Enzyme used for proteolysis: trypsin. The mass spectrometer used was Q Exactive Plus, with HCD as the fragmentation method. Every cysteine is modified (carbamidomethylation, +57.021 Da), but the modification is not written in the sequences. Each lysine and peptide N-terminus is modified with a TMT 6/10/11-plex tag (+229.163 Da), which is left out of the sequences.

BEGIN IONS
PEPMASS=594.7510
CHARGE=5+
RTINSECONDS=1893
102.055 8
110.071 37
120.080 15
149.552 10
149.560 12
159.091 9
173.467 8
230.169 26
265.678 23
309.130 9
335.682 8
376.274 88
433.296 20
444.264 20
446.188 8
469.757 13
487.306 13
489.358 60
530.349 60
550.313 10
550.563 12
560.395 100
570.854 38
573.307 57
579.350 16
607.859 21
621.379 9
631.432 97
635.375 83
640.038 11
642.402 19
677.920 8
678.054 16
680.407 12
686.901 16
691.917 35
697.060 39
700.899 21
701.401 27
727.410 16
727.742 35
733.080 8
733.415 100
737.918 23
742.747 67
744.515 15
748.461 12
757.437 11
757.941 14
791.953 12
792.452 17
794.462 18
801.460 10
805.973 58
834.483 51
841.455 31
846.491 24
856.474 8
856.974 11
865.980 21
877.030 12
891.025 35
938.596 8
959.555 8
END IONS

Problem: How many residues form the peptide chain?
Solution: Peptide length = 21 residues.

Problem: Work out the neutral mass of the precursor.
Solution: 2968.719 Da. Working: subtract the proton mass 1.00728 from the m/z, then multiply by 5.

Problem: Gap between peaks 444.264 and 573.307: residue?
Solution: Spacing 129.043 -> glutamate (E), residue mass 129.043.

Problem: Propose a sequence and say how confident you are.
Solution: {"VDEPIKEILDGIHNGHIAALK": "99%"}

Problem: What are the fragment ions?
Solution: 102.055 [immonium E], 110.071 [immonium H], 230.169 [cleaved tag], 309.130 [internal HNG], 376.274 [y1], 444.264 [b2], 446.188 [internal HNGH], 487.306 [internal KE], 489.358 [y2], 560.395 [y3], 570.854 [b6 2+], 573.307 [b3], 631.432 [y4], 635.375 [b7 2+], 640.038 [b13 3+], 678.054 [b14 3+], 680.407 [y11 2+], 691.917 [b8 2+], 697.060 [b15 3+], 737.918 [y12 2+], 742.747 [b16 3+], 744.515 [y5], 748.461 [b9 2+], 794.462 [y13 2+], 805.973 [b10 2+], 834.483 [b11 2+], 891.025 [b12 2+], 938.596 [y7], 959.555 [b13 2+]

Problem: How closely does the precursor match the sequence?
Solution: Computed m/z 594.7536, giving -4.4 ppm error.